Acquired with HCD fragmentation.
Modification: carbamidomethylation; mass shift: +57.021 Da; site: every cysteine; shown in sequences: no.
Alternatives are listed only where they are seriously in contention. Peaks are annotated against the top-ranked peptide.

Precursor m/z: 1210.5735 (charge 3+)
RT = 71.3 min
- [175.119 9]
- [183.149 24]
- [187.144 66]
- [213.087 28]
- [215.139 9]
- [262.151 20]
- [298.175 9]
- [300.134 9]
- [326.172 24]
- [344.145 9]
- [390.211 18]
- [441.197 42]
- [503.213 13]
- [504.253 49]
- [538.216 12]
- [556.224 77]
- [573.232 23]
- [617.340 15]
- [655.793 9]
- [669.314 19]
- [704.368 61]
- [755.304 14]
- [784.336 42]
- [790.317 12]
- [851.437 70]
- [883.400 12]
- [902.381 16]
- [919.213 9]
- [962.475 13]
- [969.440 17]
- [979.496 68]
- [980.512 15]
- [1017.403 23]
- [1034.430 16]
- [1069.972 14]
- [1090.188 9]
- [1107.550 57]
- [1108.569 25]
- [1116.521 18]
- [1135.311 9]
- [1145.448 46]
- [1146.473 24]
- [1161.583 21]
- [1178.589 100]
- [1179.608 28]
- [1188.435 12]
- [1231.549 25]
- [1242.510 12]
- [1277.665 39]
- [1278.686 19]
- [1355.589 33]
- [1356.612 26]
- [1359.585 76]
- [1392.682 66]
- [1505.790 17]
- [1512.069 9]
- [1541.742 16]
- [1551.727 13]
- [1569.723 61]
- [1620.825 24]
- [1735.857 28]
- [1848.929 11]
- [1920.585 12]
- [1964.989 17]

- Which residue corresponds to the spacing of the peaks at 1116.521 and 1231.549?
  The gap amounts to 115.028; the matching residue is aspartate (D) at residue mass 115.027.

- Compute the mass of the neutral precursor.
  3628.699 Da = 3 × (m/z − 1.00728).

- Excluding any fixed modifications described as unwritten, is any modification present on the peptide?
  None.

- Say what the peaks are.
  - 175.119: y1
- 262.151: y2
- 390.211: y3
- 504.253: y4
- 617.340: y5
- 704.368: y6
- 851.437: y7
- 979.496: y8
- 1107.550: y9
- 1178.589: y10
- 1277.665: y11
- 1392.682: y12
- 1505.790: y13
- 1620.825: y14
- 1735.857: y15
- 1848.929: y16
- 215.139: b2
- 969.440: b8
- 1116.521: b9
- 1231.549: b10
- 1359.585: b11
- 1569.723: b13
- 962.475: y8-NH3
- 1161.583: y10-NH3
- 1551.727: b13-H2O
- 187.144: a2
- 213.087: int(PD)
- 326.172: int(LPD)
- 344.145: int(DLD)
- 441.197: int(PDLD)
- 503.213: int(PEEF)
- 556.224: int(PDLDD)
- 669.314: int(PDLDDI)
- 755.304: int(PEEFHD)

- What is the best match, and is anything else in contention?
  1. TLPEEFHDFDQPLPDLDDIDVAQQFSLNQSR - confident

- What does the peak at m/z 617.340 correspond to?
  The identity of the m/z 617.340 peak is y5: the last 5 residues (LNQSR), charge 1+.

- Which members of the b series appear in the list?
  b2, b8, b9, b10, b11 and b13.

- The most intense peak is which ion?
  You are looking at y10 at m/z 1178.589, which corresponds to the last 10 residues (AQQFSLNQSR), charge 1+.